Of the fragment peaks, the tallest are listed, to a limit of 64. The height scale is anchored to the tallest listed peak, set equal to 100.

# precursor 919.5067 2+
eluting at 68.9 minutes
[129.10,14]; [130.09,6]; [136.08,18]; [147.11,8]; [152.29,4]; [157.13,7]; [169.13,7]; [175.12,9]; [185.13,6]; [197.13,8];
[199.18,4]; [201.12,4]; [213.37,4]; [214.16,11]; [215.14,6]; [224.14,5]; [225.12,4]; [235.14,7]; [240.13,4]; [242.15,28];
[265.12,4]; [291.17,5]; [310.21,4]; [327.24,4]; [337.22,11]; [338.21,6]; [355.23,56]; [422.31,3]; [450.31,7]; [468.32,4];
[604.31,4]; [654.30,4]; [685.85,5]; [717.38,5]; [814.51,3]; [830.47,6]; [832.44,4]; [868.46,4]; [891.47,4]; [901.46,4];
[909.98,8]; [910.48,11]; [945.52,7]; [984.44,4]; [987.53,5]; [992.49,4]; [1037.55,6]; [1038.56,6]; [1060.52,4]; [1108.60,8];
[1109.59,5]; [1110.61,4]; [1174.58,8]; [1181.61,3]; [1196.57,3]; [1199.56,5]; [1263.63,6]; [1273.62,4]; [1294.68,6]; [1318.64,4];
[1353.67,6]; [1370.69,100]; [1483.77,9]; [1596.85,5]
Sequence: QLLIPVNDDIITNVDR, 0.99
Mods: none
Mass error: +2.3 ppm
Matched intensity: 63%
Backbone bonds with an ion: 10 of 15
Stretches of unproven order: Q1-L2, T12-D15
Peaks accounted for: y12 1370.69; b3 355.23; b2 242.15; precursor-18(2+) 910.48; b3-18 337.22; a2 214.16; y1 175.12; y13 1483.77; int. PV 197.13; y10 1174.58; b4-18 450.31; int. PV-28 169.13; y7 830.47; int. IT 215.14; b3-17 338.21; y12-17 1353.67; y12(2+) 685.85; y14 1596.85; y6 717.38; b2-18 224.14; int. PVNDDI 654.30; y11 1273.62; a3 327.24; int. IPV 310.21; b4 468.32; b2-17 225.12; y5 604.31; y9 1060.52

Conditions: The sample material stems from Maribacter sp. MAR_2009_72. The sample: strain: MAR_2009_72 (DSM 29384); material: cells; medium: HaHa_100V with 0.3 g/L casamino acids; treatment: galactose; dose: 2 g/L; time: harvest at OD600 0.25. The sample was digested using trypsin. The mass spectrometer used was Q Exactive HF, with HCD as the fragmentation method.